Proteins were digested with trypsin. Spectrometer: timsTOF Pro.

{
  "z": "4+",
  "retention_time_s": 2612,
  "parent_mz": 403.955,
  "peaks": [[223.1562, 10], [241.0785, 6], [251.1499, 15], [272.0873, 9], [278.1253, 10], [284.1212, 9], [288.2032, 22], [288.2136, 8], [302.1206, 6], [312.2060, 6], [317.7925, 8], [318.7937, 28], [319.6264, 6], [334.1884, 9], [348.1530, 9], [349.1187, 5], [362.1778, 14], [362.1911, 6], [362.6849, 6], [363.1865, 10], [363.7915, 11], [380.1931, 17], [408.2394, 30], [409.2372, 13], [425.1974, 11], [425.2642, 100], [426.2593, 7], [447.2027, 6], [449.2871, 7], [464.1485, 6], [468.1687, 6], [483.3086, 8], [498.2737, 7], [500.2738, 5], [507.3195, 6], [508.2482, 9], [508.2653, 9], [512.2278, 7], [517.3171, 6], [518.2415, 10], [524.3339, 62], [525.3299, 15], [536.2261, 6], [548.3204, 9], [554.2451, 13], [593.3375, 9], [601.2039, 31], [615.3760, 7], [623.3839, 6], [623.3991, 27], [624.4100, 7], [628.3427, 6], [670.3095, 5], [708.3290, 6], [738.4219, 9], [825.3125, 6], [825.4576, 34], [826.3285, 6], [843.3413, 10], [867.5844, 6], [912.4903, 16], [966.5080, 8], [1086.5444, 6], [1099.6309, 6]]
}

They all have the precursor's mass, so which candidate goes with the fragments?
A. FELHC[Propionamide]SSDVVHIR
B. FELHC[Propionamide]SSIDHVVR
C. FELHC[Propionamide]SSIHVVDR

Result: A, FELHC[Propionamide]SSDVVHIR. The counts of b and y ions that match are 9 for A, 6 for B and 4 for C.

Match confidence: 99%
Peak assignments:
* 288.2032 = y2
* 312.2060 = y5++
* 349.1187 = internal C[Propionamide]SS
* 380.1931 = internal ELH
* 408.2394 = y3-NH3
* 425.1974 = internal LHC[Propionamide]
* 425.2642 = y3
* 449.2871 = internal VVHI
* 464.1485 = internal C[Propionamide]SSD
* 512.2278 = internal LHC[Propionamide]S
* 524.3339 = y4
* 536.2261 = b9-H2O++
* 623.3991 = y5
* 738.4219 = y6
* 825.4576 = y7
* 912.4903 = y8
* 1086.5444 = y9